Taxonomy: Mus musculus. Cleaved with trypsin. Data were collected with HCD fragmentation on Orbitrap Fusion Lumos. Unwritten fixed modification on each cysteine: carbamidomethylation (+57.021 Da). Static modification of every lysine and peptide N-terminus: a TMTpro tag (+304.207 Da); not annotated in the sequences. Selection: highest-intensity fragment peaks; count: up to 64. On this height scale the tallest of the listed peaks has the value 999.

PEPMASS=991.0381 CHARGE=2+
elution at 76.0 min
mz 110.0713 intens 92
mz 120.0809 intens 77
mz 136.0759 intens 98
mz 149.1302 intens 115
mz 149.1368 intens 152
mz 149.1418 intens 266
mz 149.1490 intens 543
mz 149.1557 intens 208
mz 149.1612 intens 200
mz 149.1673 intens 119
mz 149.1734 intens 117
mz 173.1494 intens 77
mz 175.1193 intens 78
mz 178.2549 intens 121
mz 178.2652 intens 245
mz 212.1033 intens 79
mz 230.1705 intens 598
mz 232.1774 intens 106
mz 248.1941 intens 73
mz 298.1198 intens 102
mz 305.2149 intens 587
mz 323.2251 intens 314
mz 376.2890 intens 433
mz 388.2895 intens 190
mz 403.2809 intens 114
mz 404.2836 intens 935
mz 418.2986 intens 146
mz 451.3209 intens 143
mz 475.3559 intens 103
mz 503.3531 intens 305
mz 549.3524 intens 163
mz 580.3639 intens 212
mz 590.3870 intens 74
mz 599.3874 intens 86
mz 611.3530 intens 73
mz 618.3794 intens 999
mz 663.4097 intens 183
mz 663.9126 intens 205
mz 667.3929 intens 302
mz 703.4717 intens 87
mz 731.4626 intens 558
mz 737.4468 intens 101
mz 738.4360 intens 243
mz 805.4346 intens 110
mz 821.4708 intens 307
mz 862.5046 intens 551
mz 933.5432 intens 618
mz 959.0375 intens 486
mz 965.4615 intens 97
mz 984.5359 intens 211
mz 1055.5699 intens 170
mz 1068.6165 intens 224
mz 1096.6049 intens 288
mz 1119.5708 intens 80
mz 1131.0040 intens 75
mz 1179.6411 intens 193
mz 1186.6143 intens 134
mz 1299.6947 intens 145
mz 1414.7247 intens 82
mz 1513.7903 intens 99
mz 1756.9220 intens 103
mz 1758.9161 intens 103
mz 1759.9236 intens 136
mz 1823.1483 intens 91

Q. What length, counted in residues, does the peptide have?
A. Number of residues: 12.

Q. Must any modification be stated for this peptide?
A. Yes, this peptide has oxidation on M8.

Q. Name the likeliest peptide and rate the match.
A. VVDLMAYM[Oxidation]ASKE, near certain, 99%

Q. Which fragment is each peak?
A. imm(Y) 136.0759; intact tag 305.2149; a1 376.2890; b1 404.2836; a2 475.3559; b2 503.3531; y2 580.3639; a3 590.3870; b3 618.3794; y3 667.3929; a4 703.4717; b4 731.4626; y4 738.4360; y5-64 821.4708; b5 862.5046; b6 933.5432; parent-64(2+) 959.0375; y6-64 984.5359; y7-64 1055.5699; a7 1068.6165; b7 1096.6049; y7 1119.5708; b8-64 1179.6411; y8-64 1186.6143; y9-64 1299.6947; y10-64 1414.7247; y11-64 1513.7903

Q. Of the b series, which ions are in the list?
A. b1, b2, b3, b4, b5, b6 and b7.

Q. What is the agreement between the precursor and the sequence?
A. Referenced to the computed m/z of 991.0351, the error is +3.0 ppm.

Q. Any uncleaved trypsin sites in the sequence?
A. 1, on the C-terminal side of K11.

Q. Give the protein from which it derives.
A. Glyceraldehyde-3-phosphate dehydrogenase (Gapdh, P16858), residues 322 to 333 (shared; other genes: 3).